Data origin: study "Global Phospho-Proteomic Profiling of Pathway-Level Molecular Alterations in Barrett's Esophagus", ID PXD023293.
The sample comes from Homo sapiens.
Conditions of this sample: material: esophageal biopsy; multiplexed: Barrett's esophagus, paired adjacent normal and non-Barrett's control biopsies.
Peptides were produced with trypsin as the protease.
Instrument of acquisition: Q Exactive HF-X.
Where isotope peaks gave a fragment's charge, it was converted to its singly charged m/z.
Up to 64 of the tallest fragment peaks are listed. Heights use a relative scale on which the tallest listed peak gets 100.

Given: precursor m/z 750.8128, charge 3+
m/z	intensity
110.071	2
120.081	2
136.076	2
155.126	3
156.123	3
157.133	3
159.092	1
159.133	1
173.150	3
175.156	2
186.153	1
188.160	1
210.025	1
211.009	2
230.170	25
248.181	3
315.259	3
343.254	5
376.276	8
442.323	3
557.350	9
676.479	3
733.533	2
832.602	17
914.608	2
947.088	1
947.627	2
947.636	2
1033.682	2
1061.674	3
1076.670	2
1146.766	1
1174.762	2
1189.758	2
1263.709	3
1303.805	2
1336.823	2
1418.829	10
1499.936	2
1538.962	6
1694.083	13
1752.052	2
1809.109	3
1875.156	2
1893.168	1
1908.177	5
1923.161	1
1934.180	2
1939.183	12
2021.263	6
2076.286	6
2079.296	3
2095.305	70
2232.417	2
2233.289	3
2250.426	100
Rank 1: [TMT6plex]-LVDK[TMT6plex]FLEDVK[TMT6plex]K[TMT6plex] - 99%
Modified residues: a TMT 6/10/11-plex tag on the N-terminus, a TMT 6/10/11-plex tag on K4, a TMT 6/10/11-plex tag on K10 and a TMT 6/10/11-plex tag on K11
Chemical formula: C94[13C]16H184N18[15N]4O26
Theoretical neutral mass: 2249.4170 Da
Mass error: -0.2 ppm
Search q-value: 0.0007
Protein: Alpha-1-antitrypsin (SERPINA1, P01009)
Position in protein: 150-160
Protein's organism: Homo sapiens
Measured neutral mass: 2249.417 Da
Peaks accounted for:
376.276,y1
733.533,y2
832.602,y3
947.627,y4
1076.670,y5
1189.758,y6
1336.823,y7
1694.083,y8
1809.109,y9
1908.177,y10
343.254,b1
442.323,b2
557.350,b3
914.608,b4
1061.674,b5
1174.762,b6
1303.805,b7
1418.829,b8
1875.156,b10
315.259,a1
1033.682,a5
1146.766,a6
2250.426,precursor
120.081,F immonium
230.170,tag ion